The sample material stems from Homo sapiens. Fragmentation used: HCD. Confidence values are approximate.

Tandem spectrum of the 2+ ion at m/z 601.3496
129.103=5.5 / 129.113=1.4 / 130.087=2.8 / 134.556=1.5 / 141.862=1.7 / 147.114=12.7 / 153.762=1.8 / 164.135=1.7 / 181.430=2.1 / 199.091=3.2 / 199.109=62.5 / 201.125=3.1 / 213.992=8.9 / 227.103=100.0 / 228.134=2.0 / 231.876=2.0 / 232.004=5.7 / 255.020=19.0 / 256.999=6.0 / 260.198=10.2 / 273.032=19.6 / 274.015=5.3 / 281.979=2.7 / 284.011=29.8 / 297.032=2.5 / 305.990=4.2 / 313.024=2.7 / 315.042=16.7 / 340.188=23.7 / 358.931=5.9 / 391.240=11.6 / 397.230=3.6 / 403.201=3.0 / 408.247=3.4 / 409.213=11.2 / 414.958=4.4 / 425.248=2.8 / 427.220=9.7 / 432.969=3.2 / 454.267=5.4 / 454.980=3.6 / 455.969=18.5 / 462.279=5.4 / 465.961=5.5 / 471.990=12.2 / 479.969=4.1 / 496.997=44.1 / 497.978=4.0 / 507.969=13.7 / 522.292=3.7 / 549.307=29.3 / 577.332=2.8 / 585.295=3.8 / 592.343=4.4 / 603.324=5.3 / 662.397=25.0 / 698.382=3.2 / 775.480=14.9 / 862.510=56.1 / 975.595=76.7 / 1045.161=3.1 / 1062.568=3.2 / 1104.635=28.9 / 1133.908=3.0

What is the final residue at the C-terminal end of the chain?
That is lysine (K).

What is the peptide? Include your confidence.
PQ[Deamidated]LSLISAMIK, probability 0.99

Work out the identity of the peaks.
147.11 = y1 | 260.20 = y2 | 391.24 = y3 | 462.28 = y4 | 549.31 = y5 | 662.40 = y6 | 775.48 = y7 | 862.51 = y8 | 975.60 = y9 | 1104.64 = y10 | 227.10 = b2 | 340.19 = b3 | 427.22 = b4 | 129.10 = y1-18 | 130.09 = y1-17 | 409.21 = b4-18 | 522.29 = b5-18 | 199.11 = a2 | 592.34 = parent-18^2 | 201.13 = int LS | 403.20 = int ISAM

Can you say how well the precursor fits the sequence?
Calc. m/z 601.3467, error +4.9 ppm.

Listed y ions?
y1, y2, y3, y4, y5, y6, y7, y8, y9 and y10.